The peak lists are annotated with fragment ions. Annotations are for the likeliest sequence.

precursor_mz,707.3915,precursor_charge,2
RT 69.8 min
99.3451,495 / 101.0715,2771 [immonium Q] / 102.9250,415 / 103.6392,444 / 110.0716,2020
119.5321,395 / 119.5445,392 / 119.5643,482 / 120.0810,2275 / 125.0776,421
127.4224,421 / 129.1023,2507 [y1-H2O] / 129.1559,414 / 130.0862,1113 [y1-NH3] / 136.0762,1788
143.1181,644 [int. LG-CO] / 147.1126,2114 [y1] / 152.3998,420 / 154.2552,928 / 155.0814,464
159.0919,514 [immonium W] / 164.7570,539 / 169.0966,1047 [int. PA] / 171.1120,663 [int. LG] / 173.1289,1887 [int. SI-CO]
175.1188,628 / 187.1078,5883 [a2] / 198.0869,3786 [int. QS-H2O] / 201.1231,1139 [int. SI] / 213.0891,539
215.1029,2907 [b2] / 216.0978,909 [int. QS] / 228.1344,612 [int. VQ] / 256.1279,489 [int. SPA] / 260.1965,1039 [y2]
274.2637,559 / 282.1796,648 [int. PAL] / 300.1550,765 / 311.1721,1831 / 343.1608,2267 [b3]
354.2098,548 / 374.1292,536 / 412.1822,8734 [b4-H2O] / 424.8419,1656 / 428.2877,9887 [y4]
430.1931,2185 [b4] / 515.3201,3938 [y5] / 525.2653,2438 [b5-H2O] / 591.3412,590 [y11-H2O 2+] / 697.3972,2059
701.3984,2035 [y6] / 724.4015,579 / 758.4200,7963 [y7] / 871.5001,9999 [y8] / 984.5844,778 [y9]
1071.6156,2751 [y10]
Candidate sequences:
* DVQSILGWSPALK 0.99
Monoisotopic mass: 1412.7664 Da
Share of listed intensity explained: 79%
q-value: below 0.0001
Precursor neutral mass: 1412.768 Da
Residues whose order the peaks leave open: D1-V2, P10-A11

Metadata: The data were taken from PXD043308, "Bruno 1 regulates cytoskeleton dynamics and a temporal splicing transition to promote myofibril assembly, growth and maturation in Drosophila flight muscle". The sample derives from Drosophila melanogaster. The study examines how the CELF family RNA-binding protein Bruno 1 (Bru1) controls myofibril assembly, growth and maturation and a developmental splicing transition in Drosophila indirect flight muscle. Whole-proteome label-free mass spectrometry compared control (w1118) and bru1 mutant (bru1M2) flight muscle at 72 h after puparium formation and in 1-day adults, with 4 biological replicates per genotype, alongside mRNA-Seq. The sample: material: flight muscle. Protease for the digest: trypsin. Setup: Q Exactive HF, HCD.